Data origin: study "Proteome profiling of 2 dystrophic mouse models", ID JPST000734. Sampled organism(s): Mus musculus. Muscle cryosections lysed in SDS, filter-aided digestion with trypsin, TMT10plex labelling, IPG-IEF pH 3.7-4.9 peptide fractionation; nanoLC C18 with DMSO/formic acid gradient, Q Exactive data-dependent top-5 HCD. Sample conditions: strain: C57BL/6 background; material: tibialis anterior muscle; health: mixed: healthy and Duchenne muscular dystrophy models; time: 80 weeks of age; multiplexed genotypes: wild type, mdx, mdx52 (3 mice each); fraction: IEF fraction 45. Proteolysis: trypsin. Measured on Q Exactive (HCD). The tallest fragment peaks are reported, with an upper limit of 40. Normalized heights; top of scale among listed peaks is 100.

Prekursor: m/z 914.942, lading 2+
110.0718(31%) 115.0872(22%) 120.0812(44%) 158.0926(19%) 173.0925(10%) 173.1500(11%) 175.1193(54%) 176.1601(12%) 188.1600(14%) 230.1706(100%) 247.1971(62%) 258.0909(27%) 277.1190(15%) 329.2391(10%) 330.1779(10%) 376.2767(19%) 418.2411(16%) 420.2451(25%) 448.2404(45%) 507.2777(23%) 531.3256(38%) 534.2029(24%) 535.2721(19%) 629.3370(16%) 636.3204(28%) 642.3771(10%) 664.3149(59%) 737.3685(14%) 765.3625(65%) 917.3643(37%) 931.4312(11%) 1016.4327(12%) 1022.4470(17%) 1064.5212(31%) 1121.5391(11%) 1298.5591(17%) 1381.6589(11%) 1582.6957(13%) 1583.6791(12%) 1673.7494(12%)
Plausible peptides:
1. (+229.16)-W(+31.99)SETPC(+57.02)FEIATAR (prob. 90%)
Modifications: a TMT 6/10/11-plex tag on the N-terminus, dioxidation on W1 and carbamidomethylation on C6
Explained intensity: 68%
Backbone bonds with an ion: 8 of 12
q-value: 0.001
Observed mass: 1827.869 Da
Residues the ladder does not order: P5-C6, F7-E8, A10-A12
Annotation: {"immonium F": 120.0812, "y1-NH3": 158.0926, "int(AT)": 173.0925, "y1": 175.1193, "cleaved tag": 230.1706, "int(PC(+57.02))": 258.0909, "int(FE)": 277.1190, "y3-NH3": 330.1779, "y4": 418.2411, "a1": 420.2451, "b1": 448.2404, "a2": 507.2777, "y5": 531.3256, "int(PC(+57.02)FE)": 534.2029, "b2": 535.2721, "a3": 636.3204, "b3": 664.3149, "a4": 737.3685, "b4": 765.3625, "b6": 1022.4470, "y9": 1064.5212, "b8": 1298.5591}